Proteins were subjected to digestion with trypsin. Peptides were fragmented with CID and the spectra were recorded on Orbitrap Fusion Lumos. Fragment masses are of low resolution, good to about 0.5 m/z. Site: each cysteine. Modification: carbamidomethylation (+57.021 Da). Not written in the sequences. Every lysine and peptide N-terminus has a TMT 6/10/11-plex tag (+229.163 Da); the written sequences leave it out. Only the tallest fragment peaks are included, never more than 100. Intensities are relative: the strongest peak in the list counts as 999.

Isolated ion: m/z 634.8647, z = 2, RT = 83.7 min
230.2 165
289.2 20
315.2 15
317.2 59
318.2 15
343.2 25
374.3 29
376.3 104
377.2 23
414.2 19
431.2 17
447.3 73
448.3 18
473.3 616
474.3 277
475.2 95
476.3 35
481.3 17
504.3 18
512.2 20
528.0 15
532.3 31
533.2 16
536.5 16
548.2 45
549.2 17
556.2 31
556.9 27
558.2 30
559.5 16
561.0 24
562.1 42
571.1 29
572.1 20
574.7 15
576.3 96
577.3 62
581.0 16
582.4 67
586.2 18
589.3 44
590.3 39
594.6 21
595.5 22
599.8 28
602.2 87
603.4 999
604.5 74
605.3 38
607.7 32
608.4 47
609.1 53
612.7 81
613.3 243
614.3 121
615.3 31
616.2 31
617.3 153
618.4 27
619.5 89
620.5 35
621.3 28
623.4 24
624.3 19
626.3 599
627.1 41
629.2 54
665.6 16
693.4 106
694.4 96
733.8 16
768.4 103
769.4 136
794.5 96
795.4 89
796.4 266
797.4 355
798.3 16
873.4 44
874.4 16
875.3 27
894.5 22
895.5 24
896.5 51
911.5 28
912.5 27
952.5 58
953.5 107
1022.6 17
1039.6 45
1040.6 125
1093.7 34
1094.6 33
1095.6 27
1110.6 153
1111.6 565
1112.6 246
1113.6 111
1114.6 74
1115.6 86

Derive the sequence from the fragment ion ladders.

The precursor at m/z 634.8647 with charge 2+ has a neutral mass of 1267.715 Da.

For the y series, read from the C-terminus and start from water plus a proton (19.018):
y1 376.3: +357.3 = K(+229.16)
y2 473.3: +97.0 = P
y4 693.4: +220.1 = possibly G + Y
y5 794.5: +101.1 = T
y6 895.5: +101.0 = T
y7 952.5: +57.0 = G
How far from the last y ion to MH+? 316.2 = S with the terminal +229.16

b ions, from the N-terminus, starting at a proton (1.007):
b1 317.2: +316.2 = S with the terminal +229.16
b2 374.3: +57.1 = G
b3 475.2: +100.9 = T
b4 576.3: +101.1 = T
b6 796.4: +220.1 = possibly G + Y
From the last b ion to the whole peptide (MH+, less water): 454.3 = possibly K(+229.16) + P

From these steps alone: SGTT(220.1 Da)PK.

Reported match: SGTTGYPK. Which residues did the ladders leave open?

The gap of 220.1 is GY, calculated 220.085.
The whole peptide comes to 1267.718 Da, against 1267.715 measured.

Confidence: 99%
What each peak is: 289.2: a1; 317.2: b1; 374.3: b2; 376.3: y1; 377.2: y1 isotope; 447.3: a3; 473.3: y2; 475.2: b3; 476.3: b3 isotope; 558.2: b4-H2O; 576.3: b4; 626.3: precursor-H2O^2; 693.4: y4; 768.4: a6; 794.5: y5; 796.4: b6; 895.5: y6; 952.5: y7